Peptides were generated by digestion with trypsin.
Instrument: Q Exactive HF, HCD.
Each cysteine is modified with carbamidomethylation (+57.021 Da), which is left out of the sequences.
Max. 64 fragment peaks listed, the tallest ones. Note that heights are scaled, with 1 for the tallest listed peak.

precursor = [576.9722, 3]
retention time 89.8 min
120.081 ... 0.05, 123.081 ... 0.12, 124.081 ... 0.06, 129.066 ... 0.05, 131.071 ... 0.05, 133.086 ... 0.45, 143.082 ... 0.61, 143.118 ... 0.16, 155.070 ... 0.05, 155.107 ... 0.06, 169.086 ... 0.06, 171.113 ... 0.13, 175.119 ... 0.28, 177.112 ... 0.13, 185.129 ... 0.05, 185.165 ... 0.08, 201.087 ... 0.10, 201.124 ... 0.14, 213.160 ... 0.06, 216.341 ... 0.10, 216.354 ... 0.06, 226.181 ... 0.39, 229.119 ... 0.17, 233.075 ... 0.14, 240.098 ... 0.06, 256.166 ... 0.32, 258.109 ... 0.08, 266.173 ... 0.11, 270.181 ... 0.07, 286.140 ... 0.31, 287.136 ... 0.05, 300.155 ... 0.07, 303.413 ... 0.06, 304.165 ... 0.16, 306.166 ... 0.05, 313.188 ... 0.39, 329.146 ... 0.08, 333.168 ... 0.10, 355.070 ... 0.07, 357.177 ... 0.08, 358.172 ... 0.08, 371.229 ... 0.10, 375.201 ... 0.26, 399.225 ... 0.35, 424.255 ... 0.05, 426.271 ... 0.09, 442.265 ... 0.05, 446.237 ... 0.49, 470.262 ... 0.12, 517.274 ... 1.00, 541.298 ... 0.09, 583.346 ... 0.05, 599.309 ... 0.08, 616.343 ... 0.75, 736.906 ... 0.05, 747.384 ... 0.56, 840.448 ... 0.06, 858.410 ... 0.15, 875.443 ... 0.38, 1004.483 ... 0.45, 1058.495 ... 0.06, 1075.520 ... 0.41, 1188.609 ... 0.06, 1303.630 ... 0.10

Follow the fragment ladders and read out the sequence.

Given a precursor m/z of 576.9722 and a charge of 3+, the neutral mass equals 1727.895 Da.

y ions, from the C-terminus, starting at water plus a proton (19.018):
y1 175.119: +156.101 = R
y2 304.165: +129.046 = E
y3 375.201: +71.036 = A
y4 446.237: +71.036 = A
y5 517.274: +71.037 = A
y6 616.343: +99.069 = V
y7 747.384: +131.041 = M
y8 875.443: +128.059 = Q
y9 1004.483: +129.040 = E
y10 1075.520: +71.037 = A
y11 1188.609: +113.089 = L/I
y12 1303.630: +115.021 = D
Mass difference, last y ion to MH+: 425.27 = a gap, left open

b series, read from the N-terminus, starting from a proton (1.007):
b? 143.082: +142.075 = a gap consistent with A + A
b? 256.166: +113.084 = L/I
b? 313.188: +57.022 = G
b? 426.271: +113.083 = L/I
b? 541.298: +115.027 = D

Sequence with mass gaps: <142.075>LGLDLAEQMVAAAER. L stands for leucine or isoleucine, which have the same mass.

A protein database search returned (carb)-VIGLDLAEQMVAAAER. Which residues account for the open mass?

(carb)-V weighs 142.074, for the gap of 142.075.
Total: 1727.888 Da calculated, 1727.895 Da from the precursor.

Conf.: 85%
Peak identities:
175.119 → y1
304.165 → y2
375.201 → y3
446.237 → y4
517.274 → y5
616.343 → y6
747.384 → y7
875.443 → y8
1004.483 → y9
1075.520 → y10
1188.609 → y11
1303.630 → y12
143.082 → b1
256.166 → b2
313.188 → b3
426.271 → b4
541.298 → b5
287.136 → y2-NH3
358.172 → y3-NH3
858.410 → y8-NH3
1058.495 → y10-NH3
143.118 → IG-CO internal
171.113 → IG internal
185.129 → LA internal
201.087 → AE internal
201.124 → LD-CO internal
229.119 → LD internal
240.098 → EQ-H2O internal
258.109 → EQ internal
286.140 → GLD internal
300.155 → DLA internal
329.146 → AEQ internal
399.225 → IGLD internal